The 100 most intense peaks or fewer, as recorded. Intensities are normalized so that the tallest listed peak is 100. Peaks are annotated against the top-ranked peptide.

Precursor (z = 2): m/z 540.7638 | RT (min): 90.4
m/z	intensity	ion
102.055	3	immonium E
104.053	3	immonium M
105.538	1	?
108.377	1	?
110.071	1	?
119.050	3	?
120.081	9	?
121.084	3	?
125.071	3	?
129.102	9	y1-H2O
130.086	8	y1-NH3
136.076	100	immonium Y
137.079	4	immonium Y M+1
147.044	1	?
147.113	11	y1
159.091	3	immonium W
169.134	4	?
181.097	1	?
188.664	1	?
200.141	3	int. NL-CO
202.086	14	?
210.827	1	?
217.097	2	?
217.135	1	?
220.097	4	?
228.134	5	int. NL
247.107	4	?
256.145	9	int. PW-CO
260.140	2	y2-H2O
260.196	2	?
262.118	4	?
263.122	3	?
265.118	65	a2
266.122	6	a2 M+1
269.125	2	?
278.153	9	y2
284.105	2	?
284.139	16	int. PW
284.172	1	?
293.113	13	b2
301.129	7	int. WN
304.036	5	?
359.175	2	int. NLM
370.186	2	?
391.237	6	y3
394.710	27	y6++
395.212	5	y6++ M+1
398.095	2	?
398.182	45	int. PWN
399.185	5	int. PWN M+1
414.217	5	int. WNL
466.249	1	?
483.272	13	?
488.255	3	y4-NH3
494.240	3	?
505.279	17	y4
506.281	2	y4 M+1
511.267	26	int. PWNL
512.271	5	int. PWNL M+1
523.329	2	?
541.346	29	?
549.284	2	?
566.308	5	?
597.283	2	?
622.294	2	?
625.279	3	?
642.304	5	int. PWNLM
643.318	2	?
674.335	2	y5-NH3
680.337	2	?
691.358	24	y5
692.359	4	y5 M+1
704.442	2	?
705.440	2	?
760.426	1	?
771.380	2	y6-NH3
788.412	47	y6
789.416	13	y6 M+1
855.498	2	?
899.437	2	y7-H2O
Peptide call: YEPWNLMK
Match confidence: 99%
Elemental formula: C51H73N11O13S | Theoretical neutral mass: 1079.5110 Da | Explained intensity: 78% | Cleavages seen: 6 of 7 | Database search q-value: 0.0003 | Protein match: Methionine--tRNA ligase (metG, A0ABN0BCT8) | Residues: 429-436 | Taxon: Helicobacter cinaedi | Observed mass: 1079.513 Da | Residues the ladder does not order: Y1-E2

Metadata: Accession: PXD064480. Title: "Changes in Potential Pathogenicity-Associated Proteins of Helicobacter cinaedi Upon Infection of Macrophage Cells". The sample derives from Helicobacter cinaedi CCUG 18818 = ATCC BAA-847. Conditions of this sample: strain: ATCC BAA-847. The proteins underwent trypsin digestion. For these measurements the instrument was Q Exactive HF.